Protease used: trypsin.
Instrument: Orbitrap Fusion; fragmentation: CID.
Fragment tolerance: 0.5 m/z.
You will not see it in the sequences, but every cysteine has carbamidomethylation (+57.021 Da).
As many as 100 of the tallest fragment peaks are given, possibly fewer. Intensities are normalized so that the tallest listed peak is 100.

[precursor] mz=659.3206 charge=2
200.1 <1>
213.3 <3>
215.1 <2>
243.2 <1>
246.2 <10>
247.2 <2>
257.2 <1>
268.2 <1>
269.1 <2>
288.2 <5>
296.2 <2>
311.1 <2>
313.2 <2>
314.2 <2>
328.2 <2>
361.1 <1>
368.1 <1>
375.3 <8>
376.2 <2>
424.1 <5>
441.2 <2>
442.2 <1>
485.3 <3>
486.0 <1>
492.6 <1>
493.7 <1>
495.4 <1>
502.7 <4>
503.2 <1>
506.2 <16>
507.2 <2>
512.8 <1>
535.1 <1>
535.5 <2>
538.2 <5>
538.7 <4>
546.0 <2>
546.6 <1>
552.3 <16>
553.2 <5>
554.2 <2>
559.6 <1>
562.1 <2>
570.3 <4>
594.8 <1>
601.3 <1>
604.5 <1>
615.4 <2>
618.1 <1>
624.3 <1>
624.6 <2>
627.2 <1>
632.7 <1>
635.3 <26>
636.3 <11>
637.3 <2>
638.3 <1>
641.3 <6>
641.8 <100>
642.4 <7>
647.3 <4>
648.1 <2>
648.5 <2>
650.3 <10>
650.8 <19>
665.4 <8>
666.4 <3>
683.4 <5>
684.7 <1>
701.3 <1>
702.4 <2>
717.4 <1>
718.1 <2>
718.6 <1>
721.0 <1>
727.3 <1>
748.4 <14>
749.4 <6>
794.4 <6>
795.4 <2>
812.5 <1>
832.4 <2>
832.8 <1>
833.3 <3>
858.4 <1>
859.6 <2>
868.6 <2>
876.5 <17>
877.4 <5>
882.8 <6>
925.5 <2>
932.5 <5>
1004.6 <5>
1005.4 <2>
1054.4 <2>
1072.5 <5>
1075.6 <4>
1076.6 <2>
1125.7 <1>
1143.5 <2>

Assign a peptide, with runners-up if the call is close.
ELAQQIEMEAR
Probability: 99%

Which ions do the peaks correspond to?
635.3 is y5 | 876.5 is y7 | 552.3 is b5-H2O | 506.2 is y4 | 748.4 is y6 | 636.3 is y5 iso1 | 650.3 is parent-H2O^2 | 246.2 is y2 | 665.4 is b6-H2O | 375.3 is y3 | 794.4 is b7-H2O | 749.4 is y6 iso1 | 877.4 is y7 iso1 | 553.2 is b5-H2O iso1 | 1072.5 is b9 | 1004.6 is y8 | 683.4 is b6 | 570.3 is b5 | 1075.6 is y9 | 925.5 is b8-H2O | 215.1 is a2 | 507.2 is y4 iso1 | 376.2 is y3 iso1 | 1005.4 is y8 iso1 | 1076.6 is y9 iso1

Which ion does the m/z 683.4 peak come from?
The peak at m/z 683.4 belongs to b6, i.e. the first 6 residues (ELAQQI), charge 1+.

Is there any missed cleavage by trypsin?
Missed cleavages: none.